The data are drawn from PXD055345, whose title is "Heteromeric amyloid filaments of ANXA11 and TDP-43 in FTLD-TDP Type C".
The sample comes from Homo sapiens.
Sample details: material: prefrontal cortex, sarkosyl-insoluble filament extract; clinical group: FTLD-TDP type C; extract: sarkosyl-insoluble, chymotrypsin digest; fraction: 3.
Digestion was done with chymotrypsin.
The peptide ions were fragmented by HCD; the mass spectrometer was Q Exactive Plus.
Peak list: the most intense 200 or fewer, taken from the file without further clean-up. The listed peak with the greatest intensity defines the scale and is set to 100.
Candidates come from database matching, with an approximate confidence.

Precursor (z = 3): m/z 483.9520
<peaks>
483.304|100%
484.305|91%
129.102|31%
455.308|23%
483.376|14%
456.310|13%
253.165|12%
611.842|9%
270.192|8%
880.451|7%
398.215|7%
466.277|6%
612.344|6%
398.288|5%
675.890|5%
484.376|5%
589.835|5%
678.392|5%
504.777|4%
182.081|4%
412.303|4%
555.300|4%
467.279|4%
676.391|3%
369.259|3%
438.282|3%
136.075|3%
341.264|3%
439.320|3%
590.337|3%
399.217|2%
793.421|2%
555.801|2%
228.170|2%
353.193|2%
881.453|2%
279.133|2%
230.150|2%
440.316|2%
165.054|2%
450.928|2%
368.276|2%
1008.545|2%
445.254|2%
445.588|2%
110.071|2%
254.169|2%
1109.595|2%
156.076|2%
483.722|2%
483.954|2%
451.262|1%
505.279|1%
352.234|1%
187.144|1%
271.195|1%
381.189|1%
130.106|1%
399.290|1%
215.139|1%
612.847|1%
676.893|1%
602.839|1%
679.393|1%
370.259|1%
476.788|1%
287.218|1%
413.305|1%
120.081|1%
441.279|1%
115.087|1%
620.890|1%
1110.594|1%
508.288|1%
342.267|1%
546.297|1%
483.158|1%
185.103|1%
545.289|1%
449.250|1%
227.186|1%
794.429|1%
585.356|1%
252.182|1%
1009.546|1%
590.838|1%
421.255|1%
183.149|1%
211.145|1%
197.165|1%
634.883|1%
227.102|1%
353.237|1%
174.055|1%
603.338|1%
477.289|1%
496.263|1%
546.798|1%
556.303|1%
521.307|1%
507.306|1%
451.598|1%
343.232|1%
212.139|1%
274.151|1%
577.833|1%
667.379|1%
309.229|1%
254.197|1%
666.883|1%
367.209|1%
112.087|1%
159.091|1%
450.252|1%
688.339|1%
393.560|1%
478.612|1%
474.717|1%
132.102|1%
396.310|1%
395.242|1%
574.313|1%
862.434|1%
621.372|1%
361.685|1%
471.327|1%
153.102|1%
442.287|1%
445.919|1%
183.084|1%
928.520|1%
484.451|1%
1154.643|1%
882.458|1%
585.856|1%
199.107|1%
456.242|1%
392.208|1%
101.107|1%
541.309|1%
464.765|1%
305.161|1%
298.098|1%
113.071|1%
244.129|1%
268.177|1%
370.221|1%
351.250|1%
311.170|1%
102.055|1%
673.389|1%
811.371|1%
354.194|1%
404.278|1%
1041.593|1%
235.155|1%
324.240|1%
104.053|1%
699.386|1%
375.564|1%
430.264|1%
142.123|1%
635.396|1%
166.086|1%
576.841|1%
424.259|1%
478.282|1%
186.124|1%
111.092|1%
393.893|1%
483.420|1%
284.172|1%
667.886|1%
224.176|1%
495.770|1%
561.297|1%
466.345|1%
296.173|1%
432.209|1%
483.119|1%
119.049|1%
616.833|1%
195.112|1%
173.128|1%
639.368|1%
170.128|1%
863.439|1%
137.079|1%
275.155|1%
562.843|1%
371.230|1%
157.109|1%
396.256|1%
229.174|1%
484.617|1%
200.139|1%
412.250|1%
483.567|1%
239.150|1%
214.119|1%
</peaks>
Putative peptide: VKITKSDGIRGLY
Confidence: 99%
Next best: n/a
Modifications: none
Formula: C65H112N18O19
Mass error: -0.6 ppm
Cleavages seen: 10 of 12
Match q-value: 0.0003
Order not shown by the fragments: R10-L12
Assignments: 182.08: y1+; 508.29: y4+; 621.37: y5+; 678.39: y6+; 793.42: y7+; 880.45: y8+; 1008.55: y9+; 504.78: y9++; 1109.60: y10+; 555.30: y10++; 611.84: y11++; 675.89: y12++; 450.93: y12+++; 228.17: b2+; 634.88: b12++; 862.43: y8-H2O+; 495.77: y9-H2O++; 496.26: y9-NH3++; 546.30: y10-H2O++; 602.84: y11-H2O++; 666.88: y12-H2O++; 667.38: y12-NH3++; 211.15: b2-NH3+; 483.95: p+++; 343.23: internal-KIT; 430.26: internal-ITKS; 432.21: internal-TKSD; 471.33: internal-KITK; 101.11: imm K; 112.09: imm R-NH3; 136.08: imm Y; 137.08: imm Y iso1; 183.08: y1+ iso1; 229.17: b2+ iso1; 451.26: y12+++ iso1; 451.60: y12+++ iso2; 505.28: y9++ iso1; 546.80: y10-H2O++ iso1; 555.80: y10++ iso1; 556.30: y10++ iso2; 603.34: y11-H2O++ iso1; 612.34: y11++ iso1; 612.85: y11++ iso2; 667.89: y12-NH3++ iso1; 676.39: y12++ iso1; 676.89: y12++ iso2; 679.39: y6+ iso1; 794.43: y7+ iso1; 863.44: y8-H2O+ iso1; 881.45: y8+ iso1; 882.46: y8+ iso2; 1009.55: y9+ iso1; 1110.59: y10+ iso1